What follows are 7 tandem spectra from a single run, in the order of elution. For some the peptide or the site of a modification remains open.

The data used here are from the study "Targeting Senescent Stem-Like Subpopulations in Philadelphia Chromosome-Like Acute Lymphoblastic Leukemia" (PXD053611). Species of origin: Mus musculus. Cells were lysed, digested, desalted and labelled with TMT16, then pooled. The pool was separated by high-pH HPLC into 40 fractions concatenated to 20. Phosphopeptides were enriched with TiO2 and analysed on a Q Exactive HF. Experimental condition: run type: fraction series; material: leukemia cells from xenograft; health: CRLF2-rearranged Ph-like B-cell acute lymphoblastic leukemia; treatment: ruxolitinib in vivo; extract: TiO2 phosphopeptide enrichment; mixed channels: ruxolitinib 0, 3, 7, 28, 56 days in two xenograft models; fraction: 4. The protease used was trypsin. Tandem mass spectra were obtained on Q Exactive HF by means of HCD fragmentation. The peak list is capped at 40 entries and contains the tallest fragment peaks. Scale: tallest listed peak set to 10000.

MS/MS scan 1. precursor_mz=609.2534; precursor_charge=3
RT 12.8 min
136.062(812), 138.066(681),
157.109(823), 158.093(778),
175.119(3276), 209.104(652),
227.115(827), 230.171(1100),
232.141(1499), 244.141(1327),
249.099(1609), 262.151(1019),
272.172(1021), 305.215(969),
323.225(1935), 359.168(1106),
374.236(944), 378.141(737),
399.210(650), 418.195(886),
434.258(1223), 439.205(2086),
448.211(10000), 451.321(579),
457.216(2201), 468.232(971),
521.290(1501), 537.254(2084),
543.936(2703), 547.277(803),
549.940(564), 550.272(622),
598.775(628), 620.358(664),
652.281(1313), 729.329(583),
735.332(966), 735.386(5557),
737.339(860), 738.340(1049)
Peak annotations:
735.386: b4
175.119: y1
521.290: b2
244.141: y2-H2O
434.258: b1
359.168: DSR internal
262.151: y2
468.232: y4-H3PO4
305.215: tag ion
157.109: y1-H2O
547.277: b7(2+)
158.093: y1-NH3
620.358: b3
399.210: y3
Possible sequences: {"[+304.2071]-ESVDSRDS[+79.9663]S[+79.9663]HSR": "70%", "[+304.2071]-ESVDSRDS[+79.9663]SHS[+79.9663]R": "20%", "[+304.2071]-ESVDS[+79.9663]RDSS[+79.9663]HSR": "10%"}
Organism: Mus musculus

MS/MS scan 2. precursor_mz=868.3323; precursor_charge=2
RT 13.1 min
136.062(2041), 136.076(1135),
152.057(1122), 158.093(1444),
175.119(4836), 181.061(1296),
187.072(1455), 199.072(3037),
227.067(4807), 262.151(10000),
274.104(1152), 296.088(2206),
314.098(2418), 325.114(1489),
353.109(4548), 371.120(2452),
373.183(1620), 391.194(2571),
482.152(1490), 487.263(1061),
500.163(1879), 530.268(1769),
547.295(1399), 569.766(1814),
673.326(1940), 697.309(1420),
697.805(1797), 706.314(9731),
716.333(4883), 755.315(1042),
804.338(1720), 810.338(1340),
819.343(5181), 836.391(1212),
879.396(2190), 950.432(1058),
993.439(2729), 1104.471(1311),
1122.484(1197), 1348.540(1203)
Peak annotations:
262.151: y2
706.314: y12(2+)
819.343: prec-H3PO4(2+)
716.333: y6-NH3
175.119: y1
227.067: b2-H3PO4
993.439: y8-NH3
391.194: y3
371.120: b4-H3PO4
314.098: b3-H3PO4
879.396: y7-NH3
500.163: b5-H3PO4
569.766: y9(2+)
697.805: y12-NH3(2+)
530.268: y4-NH3
373.183: y3-H2O
187.072: GE internal
158.093: y1-NH3
697.309: y12-H2O(2+)
547.295: y4
274.104: SGE internal
136.076: imm. Y
755.315: y13-NH3(2+)
Possible sequences: {"[+42.0106]-S[+79.9663]DSGEQNYGERESR": "55%", "[+42.0106]-SDS[+79.9663]GEQNYGERESR": "40%"}
Organism: Mus musculus

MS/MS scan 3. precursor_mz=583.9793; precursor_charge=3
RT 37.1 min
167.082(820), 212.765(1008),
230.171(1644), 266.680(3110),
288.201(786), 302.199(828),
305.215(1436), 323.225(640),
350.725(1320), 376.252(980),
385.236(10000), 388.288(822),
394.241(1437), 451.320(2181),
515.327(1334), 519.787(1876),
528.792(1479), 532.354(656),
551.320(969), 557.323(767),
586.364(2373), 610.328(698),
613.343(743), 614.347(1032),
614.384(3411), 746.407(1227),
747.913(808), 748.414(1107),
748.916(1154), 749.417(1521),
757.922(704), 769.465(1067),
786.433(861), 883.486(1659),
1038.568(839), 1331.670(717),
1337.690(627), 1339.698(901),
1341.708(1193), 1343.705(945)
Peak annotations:
385.236: b5-H3PO4(2+)
614.384: y2
266.680: b2(2+)
586.364: b3-NH3
451.320: y1
519.787: b8-H3PO4(2+)
883.486: y5
305.215: tag ion
515.327: b2-NH3
350.725: b4(2+)
769.465: b5-H3PO4
376.252: b1
551.320: prec-H3PO4(3+)
786.433: y4
1038.568: b8-H3PO4
302.199: b3(2+)
532.354: b2
Possible sequences: {"[+304.2071]-ARAPS[+79.9663]PGDYK[+304.2071]": "99%"}
PTMs: a TMTpro tag on the N-terminus, phosphorylation on S5 and a TMTpro tag on K10 | Backbone bonds with an ion: 8 of 9 | Organism: Mus musculus

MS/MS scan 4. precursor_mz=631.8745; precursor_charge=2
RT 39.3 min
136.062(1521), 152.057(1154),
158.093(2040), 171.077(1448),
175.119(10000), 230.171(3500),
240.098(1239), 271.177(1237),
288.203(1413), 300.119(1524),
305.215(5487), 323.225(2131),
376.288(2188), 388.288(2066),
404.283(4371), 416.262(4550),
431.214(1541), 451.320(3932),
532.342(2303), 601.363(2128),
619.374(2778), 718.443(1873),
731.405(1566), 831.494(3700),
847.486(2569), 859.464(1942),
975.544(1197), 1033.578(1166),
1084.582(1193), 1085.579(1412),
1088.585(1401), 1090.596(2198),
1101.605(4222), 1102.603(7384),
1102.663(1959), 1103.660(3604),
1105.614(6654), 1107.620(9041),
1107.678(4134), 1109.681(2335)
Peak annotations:
175.119: y1
305.215: tag ion
416.262: y3
404.283: b1
619.374: b3
847.486: b5
532.342: b2
376.288: a1
601.363: b3-H2O
158.093: y1-NH3
859.464: y7
718.443: b4
731.405: y6
288.203: y2
271.177: y2-NH3
975.544: b6
Possible sequences: {"[+304.2071]-VQSVEQIR": "99%"}
PTMs: a TMTpro tag on the N-terminus | Backbone bonds with an ion: 7 of 7

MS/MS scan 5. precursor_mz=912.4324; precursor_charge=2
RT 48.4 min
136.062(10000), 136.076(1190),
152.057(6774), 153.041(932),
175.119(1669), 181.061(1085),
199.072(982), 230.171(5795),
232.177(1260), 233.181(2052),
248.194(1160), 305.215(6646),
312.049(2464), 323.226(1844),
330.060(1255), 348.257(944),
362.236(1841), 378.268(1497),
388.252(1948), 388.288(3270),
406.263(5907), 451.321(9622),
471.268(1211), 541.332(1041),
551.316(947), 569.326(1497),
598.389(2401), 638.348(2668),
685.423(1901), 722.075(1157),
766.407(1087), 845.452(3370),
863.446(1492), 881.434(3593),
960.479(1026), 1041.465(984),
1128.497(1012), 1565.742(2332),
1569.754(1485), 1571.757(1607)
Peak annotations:
451.321: y1
305.215: tag ion
406.263: b1
881.434: b5-H3PO4
845.452: y4
638.348: b3-H3PO4
598.389: y2
685.423: y3
378.268: a1
569.326: b2
863.446: prec-H3PO4(2+)
136.076: imm. Y
766.407: b4-H3PO4
541.332: a2
960.479: y5
1128.497: b7-H3PO4
1041.465: b6-H3PO4
551.316: b2-H2O
Possible sequences: {"[+304.2071]-TYS[+79.9663]QDC[+57.0215]SFK[+304.2071]": "99%"}
PTMs: a TMTpro tag on the N-terminus, phosphorylation on S3, carbamidomethylation on C6 and a TMTpro tag on K9 | Backbone bonds with an ion: 7 of 8 | Organism: Mus musculus

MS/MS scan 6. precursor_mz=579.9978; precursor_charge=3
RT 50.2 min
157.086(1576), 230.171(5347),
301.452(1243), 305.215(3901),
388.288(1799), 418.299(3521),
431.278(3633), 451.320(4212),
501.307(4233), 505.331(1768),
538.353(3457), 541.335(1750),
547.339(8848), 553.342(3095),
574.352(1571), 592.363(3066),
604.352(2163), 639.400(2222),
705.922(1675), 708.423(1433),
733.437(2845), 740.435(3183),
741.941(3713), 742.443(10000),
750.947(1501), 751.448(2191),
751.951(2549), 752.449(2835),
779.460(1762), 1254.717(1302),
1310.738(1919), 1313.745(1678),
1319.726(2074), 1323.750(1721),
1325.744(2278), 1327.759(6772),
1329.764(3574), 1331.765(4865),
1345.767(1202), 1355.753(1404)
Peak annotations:
547.339: prec-H3PO4(3+)
501.307: b7-H3PO4(2+)
451.320: y1
305.215: tag ion
431.278: b5(2+)
418.299: b1
538.353: y2
592.363: b3
639.400: y3
505.331: b2
779.460: y5-H3PO4
574.352: b3-H2O
708.423: y4-H3PO4
Possible sequences: {"[+304.2071]-LSSLRAS[+79.9663]TSK[+304.2071]": "99%"}
PTMs: a TMTpro tag on the N-terminus, phosphorylation on S7 and a TMTpro tag on K10 | Backbone bonds with an ion: 7 of 9 | Organism: Mus musculus

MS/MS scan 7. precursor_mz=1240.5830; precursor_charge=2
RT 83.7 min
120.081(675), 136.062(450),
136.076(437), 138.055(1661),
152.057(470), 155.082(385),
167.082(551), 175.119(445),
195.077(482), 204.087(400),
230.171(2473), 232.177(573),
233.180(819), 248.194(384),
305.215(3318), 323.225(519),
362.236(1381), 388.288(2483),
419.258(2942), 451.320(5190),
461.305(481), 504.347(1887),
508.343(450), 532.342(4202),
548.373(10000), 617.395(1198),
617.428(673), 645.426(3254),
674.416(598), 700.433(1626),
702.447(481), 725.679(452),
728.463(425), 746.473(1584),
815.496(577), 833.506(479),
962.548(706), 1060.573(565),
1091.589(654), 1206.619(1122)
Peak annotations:
548.373: y2
451.320: y1
532.342: b3
305.215: tag ion
645.426: b4
419.258: b2
504.347: a3
746.473: b5
362.236: b1
617.395: y3-H3PO4
1206.619: b9
962.548: b7
120.081: imm. F
617.428: a4
1091.589: b8
815.496: b6-H2O
833.506: b6
728.463: b5-H2O
Possible sequences: {"[+304.2071]-GGLLTSEEDS[+79.9663]GFSTS[+79.9663]PK[+304.2071]": "50%", "[+304.2071]-GGLLTSEEDSGFS[+79.9663]TS[+79.9663]PK[+304.2071]": "30%", "[+304.2071]-GGLLTSEEDSGFST[+79.9663]S[+79.9663]PK[+304.2071]": "15%"}